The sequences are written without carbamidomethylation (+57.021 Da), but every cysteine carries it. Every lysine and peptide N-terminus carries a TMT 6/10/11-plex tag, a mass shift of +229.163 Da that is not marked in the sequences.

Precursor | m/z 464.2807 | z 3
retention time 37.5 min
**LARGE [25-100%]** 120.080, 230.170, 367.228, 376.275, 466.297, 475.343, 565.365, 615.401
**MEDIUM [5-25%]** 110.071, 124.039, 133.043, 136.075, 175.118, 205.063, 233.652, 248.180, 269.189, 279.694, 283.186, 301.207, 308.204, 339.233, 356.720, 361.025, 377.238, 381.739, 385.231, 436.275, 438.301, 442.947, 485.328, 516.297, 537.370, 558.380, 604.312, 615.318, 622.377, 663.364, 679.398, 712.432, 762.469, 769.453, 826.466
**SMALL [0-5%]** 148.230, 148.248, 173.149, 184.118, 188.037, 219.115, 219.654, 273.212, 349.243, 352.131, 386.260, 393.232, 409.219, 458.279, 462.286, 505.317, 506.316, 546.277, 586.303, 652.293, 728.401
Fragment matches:
m/z 376.275: y1
m/z 475.343: y2
m/z 622.377: y3
m/z 679.398: y4
m/z 826.466: y5
m/z 367.228: b1
m/z 184.118: b1(2+)
m/z 466.297: b2
m/z 233.652: b2(2+)
m/z 565.365: b3
m/z 283.186: b3(2+)
m/z 712.432: b4
m/z 356.720: b4(2+)
m/z 769.453: b5
m/z 385.231: b5(2+)
m/z 558.380: y3-CH4SO
m/z 615.401: y4-CH4SO
m/z 762.469: y5-CH4SO
m/z 339.233: a1
m/z 438.301: a2
m/z 537.370: a3
m/z 442.947: precursor-CH4SO(3+)
m/z 458.279: precursor-H2O(3+)
m/z 205.063: internal GM(ox)
m/z 352.131: internal FGM(ox)
m/z 110.071: Imm-H
m/z 120.080: Imm-F
m/z 230.170: intact tag
Proposed peptide: HVVFGM(ox)VK - 0.99
Modifications: oxidation on M6
Precursor error: -0.4 ppm
Matched intensity: 73%
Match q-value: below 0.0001
Precursor neutral mass: 1389.820 Da

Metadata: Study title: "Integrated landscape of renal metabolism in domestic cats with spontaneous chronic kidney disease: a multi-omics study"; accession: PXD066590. The material is from Felis catus. Conditions of this sample: material: kidney cortex. Digestion protease: trypsin. The experiment used Orbitrap Fusion Lumos as its mass spectrometer.